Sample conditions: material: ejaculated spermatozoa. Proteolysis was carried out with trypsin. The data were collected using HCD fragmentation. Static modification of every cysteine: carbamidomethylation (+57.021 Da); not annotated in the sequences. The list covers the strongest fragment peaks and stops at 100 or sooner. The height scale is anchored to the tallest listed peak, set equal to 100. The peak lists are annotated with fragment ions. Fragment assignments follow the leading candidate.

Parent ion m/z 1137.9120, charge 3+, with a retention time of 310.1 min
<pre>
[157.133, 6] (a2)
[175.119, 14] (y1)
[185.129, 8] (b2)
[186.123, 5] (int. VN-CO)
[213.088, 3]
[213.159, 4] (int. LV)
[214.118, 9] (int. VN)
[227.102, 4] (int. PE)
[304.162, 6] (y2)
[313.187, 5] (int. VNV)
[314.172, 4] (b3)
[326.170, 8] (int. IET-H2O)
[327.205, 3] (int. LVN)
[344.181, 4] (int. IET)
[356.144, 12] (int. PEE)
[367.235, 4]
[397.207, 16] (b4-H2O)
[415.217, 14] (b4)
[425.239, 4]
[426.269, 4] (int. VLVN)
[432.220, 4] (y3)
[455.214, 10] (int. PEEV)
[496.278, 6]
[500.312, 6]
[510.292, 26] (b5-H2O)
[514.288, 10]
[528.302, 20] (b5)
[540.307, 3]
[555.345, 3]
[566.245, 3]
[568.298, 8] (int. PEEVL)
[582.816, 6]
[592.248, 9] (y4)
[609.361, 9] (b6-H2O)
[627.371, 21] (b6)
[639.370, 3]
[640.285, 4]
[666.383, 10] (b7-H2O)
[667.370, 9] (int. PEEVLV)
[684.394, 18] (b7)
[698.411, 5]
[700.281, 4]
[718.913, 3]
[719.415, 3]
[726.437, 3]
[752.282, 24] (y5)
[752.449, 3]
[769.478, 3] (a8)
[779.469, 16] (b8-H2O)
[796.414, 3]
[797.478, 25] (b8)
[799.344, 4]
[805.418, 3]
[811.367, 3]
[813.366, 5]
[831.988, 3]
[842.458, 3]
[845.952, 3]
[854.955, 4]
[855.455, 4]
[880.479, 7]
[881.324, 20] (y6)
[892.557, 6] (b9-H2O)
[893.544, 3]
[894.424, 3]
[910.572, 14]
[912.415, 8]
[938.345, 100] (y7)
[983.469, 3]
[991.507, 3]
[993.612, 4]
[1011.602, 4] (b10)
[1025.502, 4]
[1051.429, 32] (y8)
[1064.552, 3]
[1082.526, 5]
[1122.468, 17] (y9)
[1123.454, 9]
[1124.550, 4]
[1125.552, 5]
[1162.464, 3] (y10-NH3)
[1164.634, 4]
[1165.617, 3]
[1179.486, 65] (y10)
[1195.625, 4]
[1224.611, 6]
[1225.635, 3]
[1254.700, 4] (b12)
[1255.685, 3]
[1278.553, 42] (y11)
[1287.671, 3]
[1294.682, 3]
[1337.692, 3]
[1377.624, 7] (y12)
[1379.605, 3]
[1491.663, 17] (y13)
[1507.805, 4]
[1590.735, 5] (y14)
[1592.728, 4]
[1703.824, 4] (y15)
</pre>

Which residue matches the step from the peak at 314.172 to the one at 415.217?
Delta = 101.045; match: threonine (T) (residue mass 101.048).

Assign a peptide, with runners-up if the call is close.
AIETLVGLLTDQPEEVLVNVVGALGECCQER, very strong, 99%